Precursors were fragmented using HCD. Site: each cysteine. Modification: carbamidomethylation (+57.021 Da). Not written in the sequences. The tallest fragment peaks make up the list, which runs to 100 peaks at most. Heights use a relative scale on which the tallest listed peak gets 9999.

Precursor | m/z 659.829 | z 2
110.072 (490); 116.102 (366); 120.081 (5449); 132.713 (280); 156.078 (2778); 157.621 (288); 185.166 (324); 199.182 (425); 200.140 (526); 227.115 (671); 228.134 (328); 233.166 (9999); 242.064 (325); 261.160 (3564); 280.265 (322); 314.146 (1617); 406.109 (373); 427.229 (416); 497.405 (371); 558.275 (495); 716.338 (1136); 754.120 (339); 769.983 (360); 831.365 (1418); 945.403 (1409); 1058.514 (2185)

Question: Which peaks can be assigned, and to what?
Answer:
  156.078 y1 +H
  227.115 y2 +A
  314.146 y3 +S
  427.229 y4 +L
  558.275 y5 +M
  716.338 y7 +GT
  831.365 y8 +D
  945.403 y9 +N
  1058.514 y10 +L
  261.160 b2 +FI
  233.166 a2
  200.140 int LN-CO
  228.134 int LN
  110.072 imm(H)
  120.081 imm(F)

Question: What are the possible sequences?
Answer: {"FILNDGTMLSAH": "almost certain"}

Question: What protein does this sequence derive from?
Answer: Nuclear receptor coactivator 1 (NCOA1, Q15788), residues 330 to 341.